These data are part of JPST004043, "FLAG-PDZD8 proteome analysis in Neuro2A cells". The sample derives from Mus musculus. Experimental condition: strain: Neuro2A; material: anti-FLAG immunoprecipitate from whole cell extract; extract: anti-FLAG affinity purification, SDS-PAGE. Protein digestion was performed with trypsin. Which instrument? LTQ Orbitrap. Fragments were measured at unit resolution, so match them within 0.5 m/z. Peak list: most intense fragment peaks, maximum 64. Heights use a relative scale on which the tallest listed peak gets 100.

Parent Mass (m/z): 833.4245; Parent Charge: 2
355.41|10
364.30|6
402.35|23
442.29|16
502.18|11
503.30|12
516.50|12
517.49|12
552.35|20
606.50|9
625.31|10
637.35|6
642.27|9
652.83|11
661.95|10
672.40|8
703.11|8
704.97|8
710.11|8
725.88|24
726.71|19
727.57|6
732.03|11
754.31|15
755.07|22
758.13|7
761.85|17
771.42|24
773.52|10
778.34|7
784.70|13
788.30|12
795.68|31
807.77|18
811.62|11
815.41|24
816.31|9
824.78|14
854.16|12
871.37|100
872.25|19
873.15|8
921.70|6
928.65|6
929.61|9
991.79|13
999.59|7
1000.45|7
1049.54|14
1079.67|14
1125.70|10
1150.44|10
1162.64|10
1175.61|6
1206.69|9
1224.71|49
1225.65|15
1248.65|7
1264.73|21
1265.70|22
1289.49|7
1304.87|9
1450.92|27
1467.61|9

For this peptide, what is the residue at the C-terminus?
K, lysine.

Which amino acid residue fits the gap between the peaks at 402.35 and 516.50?
For a gap of 114.15, the match is asparagine (N), with residue mass 114.04.

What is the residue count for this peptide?
Residue count: 15.

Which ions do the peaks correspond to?
y4 (402.35), b4 (442.29), y5 (516.50), b7 (795.68), prec-H2O++ (824.78), y8 (871.37), y8 M+1 (872.25), y9 (999.59), y11 (1224.71), y11 M+1 (1225.65), b11 (1264.73), y13 (1450.92)

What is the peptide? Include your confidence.
(cam)-SAPEPKKPEENPASK (fairly high)

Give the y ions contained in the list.
y4, y5, y8, y9, y11 and y13.

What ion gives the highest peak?
The peak at m/z 871.37 comes from y8, that is, the last 8 residues (PEENPASK), charge 1+.